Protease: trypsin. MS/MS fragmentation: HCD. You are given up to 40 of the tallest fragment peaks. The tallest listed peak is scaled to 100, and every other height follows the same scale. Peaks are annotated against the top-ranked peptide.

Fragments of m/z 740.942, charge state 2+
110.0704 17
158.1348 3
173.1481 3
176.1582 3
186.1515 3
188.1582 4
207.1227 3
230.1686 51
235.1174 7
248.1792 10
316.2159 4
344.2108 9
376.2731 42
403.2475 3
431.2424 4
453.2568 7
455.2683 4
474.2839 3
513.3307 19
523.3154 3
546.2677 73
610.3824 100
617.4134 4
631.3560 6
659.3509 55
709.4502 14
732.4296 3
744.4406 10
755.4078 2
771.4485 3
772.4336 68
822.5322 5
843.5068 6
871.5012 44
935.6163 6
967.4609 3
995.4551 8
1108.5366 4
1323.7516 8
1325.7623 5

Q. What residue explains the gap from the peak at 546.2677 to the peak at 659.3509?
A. Observed difference: 113.0832. Matching residue: leucine or isoleucine (L/I). Residue mass: 113.0841.

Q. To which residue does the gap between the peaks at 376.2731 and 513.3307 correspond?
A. Peak-to-peak difference 137.0576; matches histidine (H), residue mass 137.0589.

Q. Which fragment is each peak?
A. immonium H = 110.07; PH-CO internal = 207.12; cleaved tag = 230.17; PH internal = 235.12; a1 = 316.22; b1 = 344.21; y1 = 376.27; a2 = 403.25; b2 = 431.24; y2 = 513.33; b3 = 546.27; y3 = 610.38; a4 = 631.36; b4 = 659.35; y4 = 709.45; precursor-NH3^2 = 732.43; a5 = 744.44; b5-NH3 = 755.41; b5 = 772.43; y5 = 822.53; a6 = 843.51; b6 = 871.50; y6 = 935.62

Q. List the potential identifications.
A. (tmt)-NSDIIVPHK(tmt)
Estimated probability: 0.99
Close rivals: none found

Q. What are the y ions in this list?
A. y1, y2, y3, y4, y5 and y6.

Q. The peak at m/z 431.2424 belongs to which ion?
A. You are looking at b2 at m/z 431.2424, which corresponds to the first 2 residues (NS), charge 1+.

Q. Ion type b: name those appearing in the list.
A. b1, b2, b3, b4, b5 and b6.